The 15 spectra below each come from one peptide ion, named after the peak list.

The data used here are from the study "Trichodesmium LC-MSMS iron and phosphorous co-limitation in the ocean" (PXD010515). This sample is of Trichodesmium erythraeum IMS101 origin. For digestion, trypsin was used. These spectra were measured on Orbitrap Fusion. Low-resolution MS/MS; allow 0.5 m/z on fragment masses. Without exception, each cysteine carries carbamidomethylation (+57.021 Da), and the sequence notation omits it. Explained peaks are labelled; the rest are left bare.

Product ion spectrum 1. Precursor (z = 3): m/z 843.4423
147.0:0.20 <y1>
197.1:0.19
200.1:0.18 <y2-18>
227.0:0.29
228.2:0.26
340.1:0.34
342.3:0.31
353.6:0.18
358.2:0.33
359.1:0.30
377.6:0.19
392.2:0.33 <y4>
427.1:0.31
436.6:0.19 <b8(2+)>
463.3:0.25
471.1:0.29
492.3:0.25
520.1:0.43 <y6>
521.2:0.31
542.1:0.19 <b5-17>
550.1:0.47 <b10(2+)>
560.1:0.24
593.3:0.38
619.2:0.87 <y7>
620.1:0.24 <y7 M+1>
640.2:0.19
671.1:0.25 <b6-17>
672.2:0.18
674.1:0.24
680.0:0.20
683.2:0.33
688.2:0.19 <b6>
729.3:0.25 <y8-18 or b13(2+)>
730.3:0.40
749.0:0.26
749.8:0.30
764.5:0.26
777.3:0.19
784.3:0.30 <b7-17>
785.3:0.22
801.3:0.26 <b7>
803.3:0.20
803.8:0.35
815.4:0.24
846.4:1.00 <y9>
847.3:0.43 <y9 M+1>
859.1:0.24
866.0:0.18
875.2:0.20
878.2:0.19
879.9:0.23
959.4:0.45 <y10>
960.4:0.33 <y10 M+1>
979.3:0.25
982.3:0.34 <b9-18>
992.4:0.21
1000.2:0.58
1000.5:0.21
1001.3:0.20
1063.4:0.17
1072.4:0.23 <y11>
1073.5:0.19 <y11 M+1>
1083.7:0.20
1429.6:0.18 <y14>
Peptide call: QLSDDEIAQVIDEIIVQVGASSAK
Chance of being right: 0.99
Other possibilities: -
Chemical formula: C108H182N28O41 | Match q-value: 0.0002 | Species: Trichodesmium erythraeum

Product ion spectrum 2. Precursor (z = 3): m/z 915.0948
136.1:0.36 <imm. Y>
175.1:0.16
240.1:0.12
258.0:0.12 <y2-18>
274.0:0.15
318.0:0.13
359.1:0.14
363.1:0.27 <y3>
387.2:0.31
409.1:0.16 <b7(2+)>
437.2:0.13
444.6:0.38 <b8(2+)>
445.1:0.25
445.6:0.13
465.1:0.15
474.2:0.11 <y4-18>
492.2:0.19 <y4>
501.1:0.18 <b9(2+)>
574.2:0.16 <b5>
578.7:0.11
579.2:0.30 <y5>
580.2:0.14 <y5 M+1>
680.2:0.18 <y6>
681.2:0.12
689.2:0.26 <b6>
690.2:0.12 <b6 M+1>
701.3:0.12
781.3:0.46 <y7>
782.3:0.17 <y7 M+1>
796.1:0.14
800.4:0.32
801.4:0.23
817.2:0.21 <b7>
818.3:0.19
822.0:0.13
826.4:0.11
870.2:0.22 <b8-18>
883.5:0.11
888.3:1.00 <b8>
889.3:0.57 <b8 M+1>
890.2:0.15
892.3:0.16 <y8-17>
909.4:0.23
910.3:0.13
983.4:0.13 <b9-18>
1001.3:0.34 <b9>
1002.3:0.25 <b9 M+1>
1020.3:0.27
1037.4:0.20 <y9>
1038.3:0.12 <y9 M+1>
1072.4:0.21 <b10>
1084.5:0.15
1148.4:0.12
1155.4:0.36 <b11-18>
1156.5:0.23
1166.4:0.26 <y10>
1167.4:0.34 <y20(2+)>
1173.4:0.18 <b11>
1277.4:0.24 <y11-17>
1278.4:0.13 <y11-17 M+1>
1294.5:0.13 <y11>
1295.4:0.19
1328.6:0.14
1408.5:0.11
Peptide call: HTATYDQAIATYLQEQQTTSESEK
Chance of being right: 0.99
Other possibilities: -
Chemical formula: C116H179N31O46 | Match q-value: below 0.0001 | Species: Trichodesmium erythraeum

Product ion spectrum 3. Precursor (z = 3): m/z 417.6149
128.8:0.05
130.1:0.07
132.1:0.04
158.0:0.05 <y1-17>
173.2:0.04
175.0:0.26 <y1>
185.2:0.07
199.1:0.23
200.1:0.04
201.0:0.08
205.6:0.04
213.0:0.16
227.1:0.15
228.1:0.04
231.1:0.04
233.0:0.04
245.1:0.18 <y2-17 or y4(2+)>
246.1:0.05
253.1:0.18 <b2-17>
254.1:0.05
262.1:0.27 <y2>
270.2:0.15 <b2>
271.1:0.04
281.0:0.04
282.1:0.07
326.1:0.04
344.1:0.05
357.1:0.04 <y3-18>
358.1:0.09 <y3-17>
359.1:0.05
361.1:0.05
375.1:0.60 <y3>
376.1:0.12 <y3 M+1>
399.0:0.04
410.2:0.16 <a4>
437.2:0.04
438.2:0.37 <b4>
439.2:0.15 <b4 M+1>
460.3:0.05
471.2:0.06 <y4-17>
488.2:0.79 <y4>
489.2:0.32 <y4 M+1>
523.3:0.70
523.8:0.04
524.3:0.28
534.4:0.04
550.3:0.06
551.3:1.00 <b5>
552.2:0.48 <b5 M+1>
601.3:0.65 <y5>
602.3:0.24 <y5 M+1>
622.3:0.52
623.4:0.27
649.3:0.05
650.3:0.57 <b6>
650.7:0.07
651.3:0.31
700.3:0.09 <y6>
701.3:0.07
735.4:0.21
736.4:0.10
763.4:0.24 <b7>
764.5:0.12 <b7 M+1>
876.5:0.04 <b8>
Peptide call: IRPAIVLLISR
Chance of being right: 0.99
Other possibilities: -
Chemical formula: C58H107N17O13 | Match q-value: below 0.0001 | Species: Trichodesmium erythraeum

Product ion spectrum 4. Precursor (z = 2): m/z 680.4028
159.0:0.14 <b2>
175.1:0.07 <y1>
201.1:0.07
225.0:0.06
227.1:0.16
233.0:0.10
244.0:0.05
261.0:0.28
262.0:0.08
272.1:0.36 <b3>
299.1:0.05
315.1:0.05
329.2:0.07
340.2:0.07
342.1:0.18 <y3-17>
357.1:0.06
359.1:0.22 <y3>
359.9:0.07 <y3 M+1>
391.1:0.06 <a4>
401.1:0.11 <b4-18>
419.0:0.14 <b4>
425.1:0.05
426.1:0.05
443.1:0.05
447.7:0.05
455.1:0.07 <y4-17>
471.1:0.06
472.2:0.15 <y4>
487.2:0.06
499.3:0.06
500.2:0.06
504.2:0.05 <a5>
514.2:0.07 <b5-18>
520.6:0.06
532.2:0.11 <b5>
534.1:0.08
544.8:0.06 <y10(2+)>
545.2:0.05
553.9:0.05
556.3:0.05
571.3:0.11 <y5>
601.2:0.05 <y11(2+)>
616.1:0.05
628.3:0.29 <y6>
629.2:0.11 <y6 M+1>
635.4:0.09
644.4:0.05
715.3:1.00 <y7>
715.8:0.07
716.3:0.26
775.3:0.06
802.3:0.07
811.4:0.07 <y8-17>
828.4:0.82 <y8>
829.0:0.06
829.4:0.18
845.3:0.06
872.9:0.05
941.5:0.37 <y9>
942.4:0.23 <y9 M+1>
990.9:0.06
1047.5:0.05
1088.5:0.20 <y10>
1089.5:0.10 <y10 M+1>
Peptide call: SALFLISGVLPSR
Chance of being right: 0.99
Other possibilities: -
Chemical formula: C63H106N16O17 | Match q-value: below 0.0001 | Species: Trichodesmium erythraeum

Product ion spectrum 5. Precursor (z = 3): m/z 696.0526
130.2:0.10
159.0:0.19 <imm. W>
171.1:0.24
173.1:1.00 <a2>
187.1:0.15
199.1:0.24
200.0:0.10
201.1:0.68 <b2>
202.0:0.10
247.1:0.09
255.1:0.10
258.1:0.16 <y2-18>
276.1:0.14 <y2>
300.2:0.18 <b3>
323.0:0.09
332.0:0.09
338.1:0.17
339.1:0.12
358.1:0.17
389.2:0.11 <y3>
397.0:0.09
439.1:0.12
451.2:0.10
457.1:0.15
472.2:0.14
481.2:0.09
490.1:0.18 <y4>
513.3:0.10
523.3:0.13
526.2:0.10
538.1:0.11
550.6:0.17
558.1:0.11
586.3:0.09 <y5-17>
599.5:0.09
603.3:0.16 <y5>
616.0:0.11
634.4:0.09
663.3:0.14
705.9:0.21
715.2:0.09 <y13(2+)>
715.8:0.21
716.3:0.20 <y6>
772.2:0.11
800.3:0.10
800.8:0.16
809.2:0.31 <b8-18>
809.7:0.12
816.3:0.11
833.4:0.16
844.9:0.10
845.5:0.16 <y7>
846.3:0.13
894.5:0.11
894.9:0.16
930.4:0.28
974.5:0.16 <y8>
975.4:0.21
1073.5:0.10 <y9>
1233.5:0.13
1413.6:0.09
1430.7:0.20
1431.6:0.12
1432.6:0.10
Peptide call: TVVVAWNGGKVEEILTLEK at M+1
Chance of being right: 0.90
Other possibilities: -
Chemical formula: C95H157N23O29

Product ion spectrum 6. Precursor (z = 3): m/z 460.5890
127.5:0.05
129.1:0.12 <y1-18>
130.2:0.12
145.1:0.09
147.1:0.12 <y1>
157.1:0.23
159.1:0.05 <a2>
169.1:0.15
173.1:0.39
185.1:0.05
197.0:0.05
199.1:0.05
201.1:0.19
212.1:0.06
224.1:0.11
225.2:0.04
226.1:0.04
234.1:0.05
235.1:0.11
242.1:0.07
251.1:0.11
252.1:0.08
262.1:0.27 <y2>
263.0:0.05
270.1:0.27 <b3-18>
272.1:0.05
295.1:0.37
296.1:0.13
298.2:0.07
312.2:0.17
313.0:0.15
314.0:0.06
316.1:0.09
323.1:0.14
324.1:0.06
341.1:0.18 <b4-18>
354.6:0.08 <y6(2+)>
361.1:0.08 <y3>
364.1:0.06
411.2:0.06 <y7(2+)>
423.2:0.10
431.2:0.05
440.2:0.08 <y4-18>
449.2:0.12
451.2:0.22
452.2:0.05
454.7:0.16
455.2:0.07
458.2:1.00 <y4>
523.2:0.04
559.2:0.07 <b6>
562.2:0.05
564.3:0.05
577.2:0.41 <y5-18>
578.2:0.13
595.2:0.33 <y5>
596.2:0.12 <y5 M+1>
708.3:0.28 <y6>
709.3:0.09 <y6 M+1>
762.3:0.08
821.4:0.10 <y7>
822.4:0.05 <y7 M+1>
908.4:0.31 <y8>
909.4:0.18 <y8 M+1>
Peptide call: EGTAISLIHPVDK
Chance of being right: 0.99
Other possibilities: -
Chemical formula: C61H102N16O20 | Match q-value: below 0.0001 | Species: Trichodesmium erythraeum

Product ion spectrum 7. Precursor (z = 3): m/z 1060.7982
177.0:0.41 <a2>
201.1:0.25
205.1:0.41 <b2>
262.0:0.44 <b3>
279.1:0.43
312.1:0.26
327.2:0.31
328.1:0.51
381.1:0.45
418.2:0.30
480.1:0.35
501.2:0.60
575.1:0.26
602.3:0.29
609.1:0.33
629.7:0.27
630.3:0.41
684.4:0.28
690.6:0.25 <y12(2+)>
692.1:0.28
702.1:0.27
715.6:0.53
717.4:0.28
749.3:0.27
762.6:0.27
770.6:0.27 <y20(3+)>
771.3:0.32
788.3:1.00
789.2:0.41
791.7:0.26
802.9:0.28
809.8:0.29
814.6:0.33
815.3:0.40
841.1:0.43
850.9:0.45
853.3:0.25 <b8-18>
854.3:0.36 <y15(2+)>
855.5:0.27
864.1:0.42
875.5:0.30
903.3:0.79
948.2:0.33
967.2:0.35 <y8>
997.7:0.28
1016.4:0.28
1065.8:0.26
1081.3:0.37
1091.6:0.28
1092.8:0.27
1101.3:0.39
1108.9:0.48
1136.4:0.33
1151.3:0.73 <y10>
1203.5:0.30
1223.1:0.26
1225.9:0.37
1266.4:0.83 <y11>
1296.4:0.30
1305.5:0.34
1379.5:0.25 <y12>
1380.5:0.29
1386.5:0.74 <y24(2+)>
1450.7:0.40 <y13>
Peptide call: GFGFVEM(ox)SSEEEEQKAIDALDSAEWM(ox)GR
Chance of being right: 0.90
Other possibilities: -
Chemical formula: C135H202N34O51S2 | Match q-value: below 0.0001 | Species: Trichodesmium erythraeum

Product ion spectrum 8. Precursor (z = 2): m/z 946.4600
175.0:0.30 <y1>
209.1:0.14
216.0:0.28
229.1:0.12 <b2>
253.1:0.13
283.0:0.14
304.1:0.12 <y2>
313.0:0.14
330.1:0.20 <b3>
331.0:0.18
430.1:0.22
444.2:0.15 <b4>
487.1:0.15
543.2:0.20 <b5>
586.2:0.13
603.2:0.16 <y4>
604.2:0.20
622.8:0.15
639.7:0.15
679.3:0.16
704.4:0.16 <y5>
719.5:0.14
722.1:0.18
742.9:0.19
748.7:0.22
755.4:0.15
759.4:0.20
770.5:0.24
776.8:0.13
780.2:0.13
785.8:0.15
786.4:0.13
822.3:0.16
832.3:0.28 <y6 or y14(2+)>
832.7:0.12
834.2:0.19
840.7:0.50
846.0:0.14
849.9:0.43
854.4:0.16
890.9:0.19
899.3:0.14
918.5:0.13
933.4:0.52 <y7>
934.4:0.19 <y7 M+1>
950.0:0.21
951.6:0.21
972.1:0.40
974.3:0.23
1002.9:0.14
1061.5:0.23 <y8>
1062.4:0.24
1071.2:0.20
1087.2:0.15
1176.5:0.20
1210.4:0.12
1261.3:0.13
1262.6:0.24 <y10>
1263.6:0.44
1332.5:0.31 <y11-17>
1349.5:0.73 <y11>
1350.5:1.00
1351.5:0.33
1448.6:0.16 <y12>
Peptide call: IDTNVSSNQTQTWLER
Chance of being right: 0.99
Other possibilities: -
Chemical formula: C79H126N24O30 | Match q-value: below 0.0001 | Species: Trichodesmium erythraeum

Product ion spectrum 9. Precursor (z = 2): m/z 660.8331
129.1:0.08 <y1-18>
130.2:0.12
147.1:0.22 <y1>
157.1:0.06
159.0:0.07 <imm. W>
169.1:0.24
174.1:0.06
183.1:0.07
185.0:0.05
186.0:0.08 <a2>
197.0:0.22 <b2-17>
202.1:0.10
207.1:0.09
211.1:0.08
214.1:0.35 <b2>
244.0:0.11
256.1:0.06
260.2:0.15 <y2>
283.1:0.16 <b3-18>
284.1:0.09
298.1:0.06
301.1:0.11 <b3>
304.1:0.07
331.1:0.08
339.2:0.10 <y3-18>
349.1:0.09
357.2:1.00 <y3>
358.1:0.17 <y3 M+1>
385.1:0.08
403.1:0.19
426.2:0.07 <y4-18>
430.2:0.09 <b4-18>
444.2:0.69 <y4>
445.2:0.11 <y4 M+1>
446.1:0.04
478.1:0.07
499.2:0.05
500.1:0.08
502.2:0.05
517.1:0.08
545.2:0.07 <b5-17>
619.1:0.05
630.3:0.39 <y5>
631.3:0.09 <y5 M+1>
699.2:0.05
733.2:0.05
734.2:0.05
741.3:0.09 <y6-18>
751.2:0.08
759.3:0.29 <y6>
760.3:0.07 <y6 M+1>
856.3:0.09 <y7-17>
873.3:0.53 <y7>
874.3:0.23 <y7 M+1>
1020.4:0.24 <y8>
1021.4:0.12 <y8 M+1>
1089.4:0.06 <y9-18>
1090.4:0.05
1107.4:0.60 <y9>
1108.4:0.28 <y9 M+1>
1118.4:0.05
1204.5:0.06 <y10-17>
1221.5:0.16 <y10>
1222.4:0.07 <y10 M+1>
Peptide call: VNSFNEWSPLK
Chance of being right: 0.99
Other possibilities: -
Chemical formula: C61H89N15O18 | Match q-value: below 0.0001 | Species: Trichodesmium erythraeum

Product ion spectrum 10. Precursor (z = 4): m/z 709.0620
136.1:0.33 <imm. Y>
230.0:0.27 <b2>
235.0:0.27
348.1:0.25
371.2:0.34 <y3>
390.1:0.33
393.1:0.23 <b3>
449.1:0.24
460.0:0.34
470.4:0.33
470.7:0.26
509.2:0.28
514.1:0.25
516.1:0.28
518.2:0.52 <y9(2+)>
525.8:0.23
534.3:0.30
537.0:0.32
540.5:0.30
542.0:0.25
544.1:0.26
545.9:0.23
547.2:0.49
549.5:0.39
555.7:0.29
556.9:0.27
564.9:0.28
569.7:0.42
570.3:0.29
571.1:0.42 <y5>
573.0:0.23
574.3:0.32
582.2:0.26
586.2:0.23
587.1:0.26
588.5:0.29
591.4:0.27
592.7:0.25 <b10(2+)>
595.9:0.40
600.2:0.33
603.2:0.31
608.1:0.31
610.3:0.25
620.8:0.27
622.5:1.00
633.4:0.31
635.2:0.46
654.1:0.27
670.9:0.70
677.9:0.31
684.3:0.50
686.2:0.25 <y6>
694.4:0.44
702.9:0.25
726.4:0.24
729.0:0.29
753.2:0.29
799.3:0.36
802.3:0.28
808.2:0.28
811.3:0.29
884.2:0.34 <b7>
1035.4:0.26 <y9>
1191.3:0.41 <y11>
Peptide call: DNYAEYQGKDM(ox)VVLGVSM(ox)DDEASHK
Chance of being right: 0.90
Other possibilities: -
Chemical formula: C118H181N31O46S2 | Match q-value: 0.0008 | Species: Trichodesmium erythraeum

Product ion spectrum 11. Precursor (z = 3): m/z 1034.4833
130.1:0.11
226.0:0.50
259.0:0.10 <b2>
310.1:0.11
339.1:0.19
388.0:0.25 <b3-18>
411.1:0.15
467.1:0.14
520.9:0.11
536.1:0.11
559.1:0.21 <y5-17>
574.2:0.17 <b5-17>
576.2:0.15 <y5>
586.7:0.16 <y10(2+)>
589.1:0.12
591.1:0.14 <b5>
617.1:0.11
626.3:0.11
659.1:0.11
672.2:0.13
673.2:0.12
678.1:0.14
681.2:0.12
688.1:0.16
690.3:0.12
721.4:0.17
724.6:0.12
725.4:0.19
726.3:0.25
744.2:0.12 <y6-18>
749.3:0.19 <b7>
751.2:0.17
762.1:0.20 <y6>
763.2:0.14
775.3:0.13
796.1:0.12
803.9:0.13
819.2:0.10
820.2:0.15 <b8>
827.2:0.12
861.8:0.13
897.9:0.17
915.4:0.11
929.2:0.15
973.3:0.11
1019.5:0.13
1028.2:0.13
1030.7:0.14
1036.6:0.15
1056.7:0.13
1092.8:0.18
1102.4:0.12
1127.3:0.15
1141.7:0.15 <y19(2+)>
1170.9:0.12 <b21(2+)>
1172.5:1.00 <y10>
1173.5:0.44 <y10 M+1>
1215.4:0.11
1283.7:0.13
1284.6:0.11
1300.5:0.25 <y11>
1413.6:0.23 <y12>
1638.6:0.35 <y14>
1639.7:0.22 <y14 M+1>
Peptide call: EEM(ox)NATGAQECLLPQLQPAELWQESGR
Chance of being right: 0.90
Other possibilities: -
Chemical formula: C130H205N37O47S2 | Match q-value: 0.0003 | Species: Trichodesmium erythraeum

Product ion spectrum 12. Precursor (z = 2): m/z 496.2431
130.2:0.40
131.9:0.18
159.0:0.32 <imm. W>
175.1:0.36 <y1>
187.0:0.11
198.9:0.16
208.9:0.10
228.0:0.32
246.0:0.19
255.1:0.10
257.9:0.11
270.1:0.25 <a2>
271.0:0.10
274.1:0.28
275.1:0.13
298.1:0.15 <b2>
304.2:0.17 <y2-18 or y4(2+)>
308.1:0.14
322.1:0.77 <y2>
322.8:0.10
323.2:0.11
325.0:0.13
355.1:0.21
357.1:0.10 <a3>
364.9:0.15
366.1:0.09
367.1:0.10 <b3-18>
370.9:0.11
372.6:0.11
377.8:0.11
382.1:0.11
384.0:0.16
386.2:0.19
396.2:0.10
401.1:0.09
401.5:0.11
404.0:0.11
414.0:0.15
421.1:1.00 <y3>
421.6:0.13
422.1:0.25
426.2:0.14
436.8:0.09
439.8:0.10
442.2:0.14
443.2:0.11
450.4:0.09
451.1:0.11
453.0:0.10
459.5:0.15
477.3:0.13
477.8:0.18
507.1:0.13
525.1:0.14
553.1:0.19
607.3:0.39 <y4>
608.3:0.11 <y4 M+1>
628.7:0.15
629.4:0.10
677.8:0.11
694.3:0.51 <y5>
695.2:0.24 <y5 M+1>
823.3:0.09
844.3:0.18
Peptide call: (pyro)-QWSWVFR
Chance of being right: 0.99
Other possibilities: -
Chemical formula: C50H62N12O10 | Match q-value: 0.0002 | Species: Trichodesmium erythraeum

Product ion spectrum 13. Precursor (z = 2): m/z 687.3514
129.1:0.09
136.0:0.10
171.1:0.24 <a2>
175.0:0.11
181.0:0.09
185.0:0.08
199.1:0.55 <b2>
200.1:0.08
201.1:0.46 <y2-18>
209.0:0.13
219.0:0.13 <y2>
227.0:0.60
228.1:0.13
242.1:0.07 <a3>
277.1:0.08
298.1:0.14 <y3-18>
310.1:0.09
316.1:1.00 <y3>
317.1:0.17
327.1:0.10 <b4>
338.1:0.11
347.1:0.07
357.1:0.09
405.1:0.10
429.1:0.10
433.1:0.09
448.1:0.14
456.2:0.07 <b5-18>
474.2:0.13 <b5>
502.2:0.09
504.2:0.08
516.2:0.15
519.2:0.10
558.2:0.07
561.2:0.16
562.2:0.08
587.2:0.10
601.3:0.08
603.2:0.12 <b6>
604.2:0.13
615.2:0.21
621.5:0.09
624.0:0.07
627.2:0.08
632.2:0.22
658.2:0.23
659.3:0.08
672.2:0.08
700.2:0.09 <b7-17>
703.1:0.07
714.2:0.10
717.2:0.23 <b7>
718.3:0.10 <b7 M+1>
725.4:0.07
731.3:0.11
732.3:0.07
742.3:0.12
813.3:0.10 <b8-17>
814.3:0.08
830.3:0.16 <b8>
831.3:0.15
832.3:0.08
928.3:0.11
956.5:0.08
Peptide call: VVAGFENIVEPEA
Chance of being right: 0.99
Other possibilities: -
Chemical formula: C62H96N14O21 | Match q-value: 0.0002 | Species: Trichodesmium erythraeum

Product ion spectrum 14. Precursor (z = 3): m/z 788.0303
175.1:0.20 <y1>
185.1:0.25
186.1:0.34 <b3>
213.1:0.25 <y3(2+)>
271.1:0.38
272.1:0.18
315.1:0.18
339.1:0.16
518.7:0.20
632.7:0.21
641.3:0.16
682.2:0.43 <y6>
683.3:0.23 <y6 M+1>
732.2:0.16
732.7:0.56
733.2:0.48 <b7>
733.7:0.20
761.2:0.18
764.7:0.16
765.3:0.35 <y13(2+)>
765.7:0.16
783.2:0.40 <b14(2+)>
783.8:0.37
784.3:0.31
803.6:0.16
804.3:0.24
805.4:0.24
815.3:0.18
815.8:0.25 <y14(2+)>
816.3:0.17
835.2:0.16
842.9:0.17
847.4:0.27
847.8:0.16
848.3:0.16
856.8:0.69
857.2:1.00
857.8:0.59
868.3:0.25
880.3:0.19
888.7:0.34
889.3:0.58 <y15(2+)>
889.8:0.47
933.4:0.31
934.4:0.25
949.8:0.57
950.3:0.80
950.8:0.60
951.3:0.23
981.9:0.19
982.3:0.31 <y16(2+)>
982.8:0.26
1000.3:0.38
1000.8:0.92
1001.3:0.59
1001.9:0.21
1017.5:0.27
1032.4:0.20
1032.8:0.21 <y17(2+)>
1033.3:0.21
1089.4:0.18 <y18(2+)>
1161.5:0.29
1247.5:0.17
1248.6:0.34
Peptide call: AGGLTWFTPSEDRM(ox)DSGLYSR
Chance of being right: 0.99
Other possibilities: -
Chemical formula: C102H152N28O35S | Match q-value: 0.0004 | Species: Trichodesmium erythraeum

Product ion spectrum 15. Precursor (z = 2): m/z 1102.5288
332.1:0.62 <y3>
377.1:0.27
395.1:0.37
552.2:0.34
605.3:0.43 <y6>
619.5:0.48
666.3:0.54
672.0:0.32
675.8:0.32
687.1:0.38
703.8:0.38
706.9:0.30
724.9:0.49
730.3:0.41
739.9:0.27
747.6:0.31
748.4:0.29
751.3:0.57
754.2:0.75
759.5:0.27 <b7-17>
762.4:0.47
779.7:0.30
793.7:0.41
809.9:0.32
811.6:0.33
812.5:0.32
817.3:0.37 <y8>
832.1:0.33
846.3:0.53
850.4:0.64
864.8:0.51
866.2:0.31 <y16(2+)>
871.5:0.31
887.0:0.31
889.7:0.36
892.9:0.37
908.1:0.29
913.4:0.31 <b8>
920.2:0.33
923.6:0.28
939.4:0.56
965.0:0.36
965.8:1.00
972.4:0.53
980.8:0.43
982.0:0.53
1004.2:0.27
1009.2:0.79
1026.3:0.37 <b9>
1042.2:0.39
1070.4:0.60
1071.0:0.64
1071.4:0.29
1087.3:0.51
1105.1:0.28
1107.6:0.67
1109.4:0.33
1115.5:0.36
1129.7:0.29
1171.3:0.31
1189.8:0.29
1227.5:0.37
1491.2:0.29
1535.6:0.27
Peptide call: KDTETSNHLVDM(ox)IVDSAGQK
Chance of being right: 0.90
Other possibilities: -
Chemical formula: C90H150N26O36S | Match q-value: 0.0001 | Species: Trichodesmium erythraeum